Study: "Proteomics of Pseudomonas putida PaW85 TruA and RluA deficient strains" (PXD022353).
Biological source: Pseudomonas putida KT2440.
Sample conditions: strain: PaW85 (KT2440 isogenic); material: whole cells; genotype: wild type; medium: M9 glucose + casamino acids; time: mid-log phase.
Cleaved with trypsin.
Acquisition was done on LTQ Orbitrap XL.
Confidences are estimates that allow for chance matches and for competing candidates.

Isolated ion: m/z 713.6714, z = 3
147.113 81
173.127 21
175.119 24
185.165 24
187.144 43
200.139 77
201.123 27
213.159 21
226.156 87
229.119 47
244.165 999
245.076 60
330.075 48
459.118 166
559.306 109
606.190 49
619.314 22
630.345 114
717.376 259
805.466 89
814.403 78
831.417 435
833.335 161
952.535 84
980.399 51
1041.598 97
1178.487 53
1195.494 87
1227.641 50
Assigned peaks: 147.11 = y1 | 173.13 = internal TV-CO | 201.12 = internal TV | 226.16 = y2-H2O | 244.17 = y2 | 245.08 = internal DE | 330.08 = b3 | 459.12 = b4 | 559.31 = y5 | 606.19 = b5 | 630.35 = y6 | 717.38 = y7 | 831.42 = y8 | 1178.49 = b10-NH3 | 1195.49 = b10
Putative peptide: C(pyrocam)ADEFKVFTNINSATVDPK
Match confidence: moderate
Neutral mass: 2137.992 Da